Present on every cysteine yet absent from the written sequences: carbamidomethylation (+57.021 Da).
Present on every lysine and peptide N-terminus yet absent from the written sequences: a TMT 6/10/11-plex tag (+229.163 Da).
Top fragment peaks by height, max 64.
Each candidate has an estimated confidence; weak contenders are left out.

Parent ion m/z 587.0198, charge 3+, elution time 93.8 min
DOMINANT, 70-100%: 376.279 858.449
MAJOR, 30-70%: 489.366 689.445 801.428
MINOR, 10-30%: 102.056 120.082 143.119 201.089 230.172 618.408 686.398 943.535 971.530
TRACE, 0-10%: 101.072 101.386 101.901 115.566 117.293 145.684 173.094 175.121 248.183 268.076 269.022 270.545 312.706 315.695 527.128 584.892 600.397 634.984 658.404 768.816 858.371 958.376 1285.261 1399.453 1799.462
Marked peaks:
376.28,y1 +K
489.37,y2 +I
618.41,y3 +E
689.45,y4 +A
686.40,b4
801.43,b5 +D
858.45,b6 +G
971.53,b7 +I
600.40,y3-H2O
658.40,a4
943.54,a7
173.09,internal-AE-CO
201.09,internal-AE
102.06,E immonium
230.17,intact tag
Suggested sequence: ELDVDGIVAEIK (very high, 99%)
Chemical formula: C73[13C]8H137N15[15N]2O25 | Calculated monoisotopic mass: 1758.0181 Da | Error: +11.1 ppm | Intensity explained: 70% | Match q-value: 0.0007 | Protein: Keratin, type II cuticular Hb2 (Krt82, Q99M74) | Observed mass: 1758.038 Da

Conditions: Conditions of this sample: organism: Mus musculus; material: skin; treatment: vehicle (propylene glycol, ethanol, water); time: 1 week; fraction: 4. The digestion used trypsin. Precursors were fragmented using HCD; instrument: Q Exactive.